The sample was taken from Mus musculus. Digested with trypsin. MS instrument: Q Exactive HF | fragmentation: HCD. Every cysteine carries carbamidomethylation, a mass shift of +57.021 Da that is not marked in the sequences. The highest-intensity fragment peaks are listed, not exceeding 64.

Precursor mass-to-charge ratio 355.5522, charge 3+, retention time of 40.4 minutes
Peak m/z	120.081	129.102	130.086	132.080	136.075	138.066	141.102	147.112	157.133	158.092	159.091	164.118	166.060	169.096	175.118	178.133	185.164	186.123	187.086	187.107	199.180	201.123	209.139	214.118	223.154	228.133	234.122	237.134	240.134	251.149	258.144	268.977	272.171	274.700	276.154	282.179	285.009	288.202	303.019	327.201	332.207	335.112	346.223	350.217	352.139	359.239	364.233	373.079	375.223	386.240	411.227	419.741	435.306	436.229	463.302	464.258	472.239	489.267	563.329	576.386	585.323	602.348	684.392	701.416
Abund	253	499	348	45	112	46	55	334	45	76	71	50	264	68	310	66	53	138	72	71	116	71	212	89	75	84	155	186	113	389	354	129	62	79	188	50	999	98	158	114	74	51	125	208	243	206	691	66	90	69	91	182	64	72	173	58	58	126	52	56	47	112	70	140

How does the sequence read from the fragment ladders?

The precursor appears at m/z 355.5522 with charge 3+; its neutral mass is 1063.635 Da.

From a start of water plus a proton (19.018), the y ions read from the C-terminal end:
y1 147.112: +128.094 = K
y2 276.154: +129.042 = E
y3 375.223: +99.069 = V
y4 489.267: +114.044 = N
y5 602.348: +113.081 = L/I
y6 701.416: +99.068 = V
Gap between the last y ion and the whole peptide (MH+): 363.23 = a gap, not read here

b series, N-terminal end first, starting from the mass of a proton (1.007):
b? 364.233: +363.226 = a gap, not read here
b? 463.302: +99.069 = V
b? 576.386: +113.084 = L/I

From these steps alone: <363.226>VLNVEK. Read L as L or I.

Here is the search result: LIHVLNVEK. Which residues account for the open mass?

363.226: LIH, 363.227 by calculation
Total: 1063.639 Da calculated, 1063.635 Da from the precursor.

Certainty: confident, 99%
Marked peaks:
  129.10 y1-H2O+
  130.09 y1-NH3+
  147.11 y1+
  199.18 a2+
  258.14 y2-H2O+
  276.15 y2+
  327.20 int. VLN
  346.22 b3-H2O+
  350.22 int. IHV
  364.23 b3+
  375.22 y3+
  411.23 y7-NH3++
  419.74 y7++
  435.31 a4+
  463.30 b4+
  464.26 int. HVLN
  472.24 y4-NH3+
  489.27 y4+
  576.39 b5+
  585.32 y5-NH3+
  602.35 y5+
  684.39 y6-NH3+
  701.42 y6+